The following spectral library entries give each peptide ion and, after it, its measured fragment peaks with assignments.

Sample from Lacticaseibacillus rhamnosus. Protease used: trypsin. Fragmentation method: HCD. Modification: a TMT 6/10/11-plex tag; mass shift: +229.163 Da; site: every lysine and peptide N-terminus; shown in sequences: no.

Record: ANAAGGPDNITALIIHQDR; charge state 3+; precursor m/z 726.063
  110.072 <26> imm(H)
  122.829 <14>
  122.835 <20>
  122.840 <25>
  132.192 <6>
  141.003 <12>
  146.994 <11>
  150.419 <12>
  150.443 <15>
  151.649 <18>
  151.656 <20>
  175.119 <33> y_1
  178.392 <12>
  178.739 <12>
  190.387 <19>
  190.402 <11>
  191.930 <26>
  191.940 <26>
  208.940 <11>
  213.086 <21> internal PD
  228.894 <46>
  230.170 <14> intact tag
  248.630 <14>
  250.682 <27>
  250.698 <25>
  250.706 <17>
  250.722 <14>
  281.669 <13>
  327.130 <32> internal PDN
  384.151 <20> internal GPDN
  418.207 <16> y_3
  486.287 <19> b_3
  487.306 <13>
  487.388 <28>
  491.257 <12>
  491.303 <14>
  491.340 <32>
  491.383 <16>
  491.403 <11>
  499.247 <13>
  515.679 <13>
  520.506 <11>
  555.263 <38> y_4
  555.790 <62>
  557.323 <67> b_4
  588.796 <24>
  597.313 <32> b_5-NH3
  606.310 <13>
  614.346 <49> b_5
  627.309 <12>
  649.508 <14>
  650.421 <13>
  668.345 <72> y_5
  671.369 <98> b_6
  716.897 <20>
  761.491 <29>
  761.582 <25>
  767.705 <48>
  767.800 <20>
  767.842 <14>
  781.432 <43> y_6
  883.442 <26> b_8
  894.519 <41> y_7
  965.554 <58> y_8
  997.493 <59> b_9
  1006.167 <14>
  1066.602 <100> y_9
  1179.696 <15> y_10
  1232.955 <13>
  1325.217 <32>
  1325.402 <17>
  1353.953 <14>
  1645.455 <15>
  1671.661 <18>
  2032.425 <20>
Match confidence: 0.99

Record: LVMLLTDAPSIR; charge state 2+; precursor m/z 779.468
  112.846 <3>
  122.808 <1>
  122.824 <1>
  124.069 <1>
  135.077 <1>
  151.615 <1>
  151.622 <1>
  155.646 <2>
  158.093 <2> y_1-NH3
  167.082 <2> internal PS-H2O
  175.119 <20> y_1
  175.156 <1>
  176.160 <3>
  185.092 <2> internal PS
  188.160 <2>
  190.316 <1>
  191.886 <1>
  191.896 <2>
  228.886 <3>
  230.170 <29> intact tag
  248.579 <1>
  250.624 <1>
  250.638 <2>
  250.667 <1>
  270.181 <1>
  271.177 <3> y_2-NH3
  280.165 <1>
  288.203 <3> y_2
  315.203 <1>
  315.259 <16> a_1
  341.218 <2>
  342.250 <1>
  343.254 <38> b_1
  343.282 <1>
  358.208 <2> y_3-NH3
  400.270 <3>
  412.255 <1>
  414.327 <5> a_2
  441.320 <1>
  441.789 <2>
  442.323 <29> b_2
  455.262 <11> y_4-NH3
  472.288 <9> y_4
  487.201 <2>
  491.257 <2>
  525.314 <2> y_5-H2O
  526.298 <4> y_5-NH3
  543.325 <100> y_5
  545.369 <3> a_3
  572.362 <1>
  573.364 <24> b_3
  658.354 <4> y_6
  658.451 <3> a_4
  686.448 <25> b_4
  757.454 <4>
  759.401 <7> y_7
  761.256 <2>
  764.457 <1>
  767.502 <1>
  767.578 <3>
  770.461 <4> p-H2O++
  799.533 <15> b_5
  872.484 <14> y_8
  882.568 <1> b_6-H2O
  900.579 <6> b_6
  971.581 <1>
  985.568 <10> y_9
  997.595 <4> b_7-H2O
  1014.603 <2>
  1015.607 <48> b_7
  1086.643 <13> b_8
  1116.608 <22> y_10
  1215.677 <24> y_11
  1252.716 <2> b_10-H2O
  1270.724 <2> b_10
  1325.396 <2>
  1328.761 <7>
  1382.780 <2>
  1383.781 <2>
  1399.800 <17>
  1400.799 <43>
  1427.820 <1>
Match confidence: 0.99

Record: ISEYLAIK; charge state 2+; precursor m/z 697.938
  122.827 <3>
  122.841 <3>
  136.076 <4> imm(Y)
  137.528 <4>
  158.130 <4>
  158.137 <4>
  175.156 <7>
  176.160 <9>
  188.160 <8>
  191.912 <3>
  191.928 <4>
  191.939 <4>
  228.885 <6>
  229.167 <3>
  230.170 <100> intact tag
  250.661 <3>
  250.686 <4>
  315.260 <25> a_1
  330.234 <7>
  343.254 <33> b_1
  358.229 <26>
  376.276 <57> y_1
  430.286 <11> b_2
  448.802 <9>
  471.313 <10>
  487.239 <3>
  487.281 <3>
  489.360 <25> y_2
  491.345 <5>
  491.389 <3>
  505.343 <5>
  528.334 <10>
  531.334 <10> a_3
  559.330 <24> b_3
  560.397 <31> y_3
  562.364 <3>
  612.391 <3>
  612.890 <34>
  641.419 <15>
  670.406 <8>
  673.482 <20> y_4
  683.764 <6>
  688.937 <9> p-H2O++
  692.432 <6>
  692.761 <7>
  693.096 <5>
  694.394 <5> a_4
  722.394 <28> b_4
  726.945 <7>
  733.533 <6>
  739.472 <4>
  754.499 <4>
  761.308 <5>
  767.611 <3>
  767.665 <3>
  767.751 <5>
  783.485 <3>
  807.483 <4> a_5
  811.998 <14>
  835.478 <25> b_5
  836.553 <15> y_5
  837.546 <6>
  852.923 <3>
  859.522 <4>
  868.032 <3>
  868.540 <22>
  869.532 <19>
  878.516 <3> a_6
  890.029 <3>
  896.593 <11>
  906.514 <42> b_6
  924.057 <3>
  932.569 <12>
  959.082 <4>
  959.581 <10>
  965.592 <10> y_6
  968.090 <46>
  968.589 <88>
  968.716 <4>
  970.584 <3>
  1009.686 <4>
  1019.600 <21> b_7
  1037.613 <5>
  1052.620 <43> y_7
  1066.645 <4>
  1067.656 <8>
  1084.618 <8>
  1123.726 <4>
  1165.704 <12>
  1182.674 <3>
  1197.706 <3>
  1219.722 <7>
  1224.773 <3>
  1236.743 <39>
  1237.742 <94>
  1294.756 <3>
  1295.759 <3>
  1325.269 <4>
  1339.800 <6>
  1353.576 <3>
Match confidence: 0.99